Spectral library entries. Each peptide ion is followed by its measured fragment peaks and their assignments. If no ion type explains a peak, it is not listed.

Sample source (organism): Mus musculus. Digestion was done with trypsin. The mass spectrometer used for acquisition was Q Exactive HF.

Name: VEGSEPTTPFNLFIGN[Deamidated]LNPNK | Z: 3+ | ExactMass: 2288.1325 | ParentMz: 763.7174
# m/e  int  annotation
120.08  999  immonium F
129.10  121  y1-H2O
201.12  251  a2
229.12  146  b2
358.21  538  y3
359.17  339  internal PFN
455.23  93  y4-NH3
472.25  292  y4
502.21  131  b5
585.33  233  y5
700.36  274  y6
757.38  937  y7
783.35  321  b8-H2O
801.37  101  b8
870.47  574  y8
1017.53  359  y9
1130.62  112  y10
1159.53  90  b11
1272.60  97  b12
Probability correct: 99%

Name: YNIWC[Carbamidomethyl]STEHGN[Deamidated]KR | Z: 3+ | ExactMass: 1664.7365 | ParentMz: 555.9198
# m/e  int  annotation
110.07  45  immonium H
133.04  44  immonium C(cam)
136.08  999  immonium Y
159.09  193  immonium W
175.12  148  y1
250.12  86  a2
261.09  126  b2-NH3
272.18  50  internal IW-CO
278.11  619  b2
300.17  77  internal IW
303.21  572  y2
306.66  57  y5 2+
347.12  52  internal WC[Carbamidomethyl]
465.23  75  y8 2+
475.26  92  y4
536.23  84  y9-H2O 2+
545.24  358  y9 2+
612.32  96  y5
629.77  129  y10-NH3 2+
638.28  273  y10 2+
694.82  144  y11 2+
741.36  45  y6
751.84  73  y12 2+
842.41  69  y7
929.45  132  y8
1089.48  123  y9
Probability correct: 99%

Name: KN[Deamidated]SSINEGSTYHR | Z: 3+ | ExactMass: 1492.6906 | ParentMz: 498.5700
# m/e  int  annotation
102.06  617  immonium E
110.07  851  immonium H
136.08  388  immonium Y
175.12  820  y1
226.08  95  internal NE-H2O
244.09  301  internal NE
244.13  115  b2
272.09  281  internal N[Deamidated]SS-H2O
290.10  97  internal N[Deamidated]SS
312.18  431  y2
323.16  104  b6 2+
332.16  76  y5 2+
401.17  97  b4-NH3
418.19  277  b4
475.24  511  y3
531.28  326  b5
576.29  529  y4
628.30  127  b6-NH3
645.32  305  b6
663.32  490  y5
720.34  999  y6
831.38  217  b8
849.38  353  y7
963.43  260  y8
Probability correct: 98%